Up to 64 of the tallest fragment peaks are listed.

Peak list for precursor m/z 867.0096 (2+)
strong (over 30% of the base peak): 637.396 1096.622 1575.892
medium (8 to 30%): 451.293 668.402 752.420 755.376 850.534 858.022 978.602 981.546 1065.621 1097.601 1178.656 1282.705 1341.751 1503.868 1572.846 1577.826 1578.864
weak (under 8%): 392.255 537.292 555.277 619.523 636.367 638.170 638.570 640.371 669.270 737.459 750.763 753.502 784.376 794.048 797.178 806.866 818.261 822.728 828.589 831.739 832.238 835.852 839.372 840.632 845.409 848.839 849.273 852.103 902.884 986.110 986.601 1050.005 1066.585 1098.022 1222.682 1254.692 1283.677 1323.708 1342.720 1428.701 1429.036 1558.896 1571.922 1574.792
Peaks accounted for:
ion	m/z
b1	392.255
b2-H2O	537.292
y2	637.396
b3	668.402
y3	752.420
prec-H2O++	858.022
y5	978.602
y6	1065.621
b7	1096.622
a8	1254.692
b8	1282.705
y8	1341.751
Best candidate: (tmtpro)-SYLSLLDWK(tmtpro) (secure)
Modified residues: a TMTpro tag on the N-terminus and a TMTpro tag on K9
Monoisotopic mass: 1732.0057 Da
Precursor error: -0.6 ppm
Share of listed intensity explained: 50%
Cleavages seen: 6 of 8
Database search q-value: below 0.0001
Precursor neutral mass: 1732.005 Da
Order taken from the database: Y2-L3

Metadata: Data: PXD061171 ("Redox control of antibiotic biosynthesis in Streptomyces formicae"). The biological material was derived from Streptomyces formicae. The study examines how the formicamycin biosynthetic gene cluster in Streptomyces formicae is regulated by its pathway-specific regulators, including the redox-sensitive MarR-family repressor ForJ. Whole-cell proteomics compared wild type with a forJ deletion mutant grown on solid medium, using TMT16plex multiplexing with high-pH reversed-phase fractionation. Conditions of this sample: material: whole-cell biomass; medium: SFM agar; time: 5 days growth. Proteins were digested with trypsin. Fragment spectra were generated by CID and measured on Orbitrap Eclipse.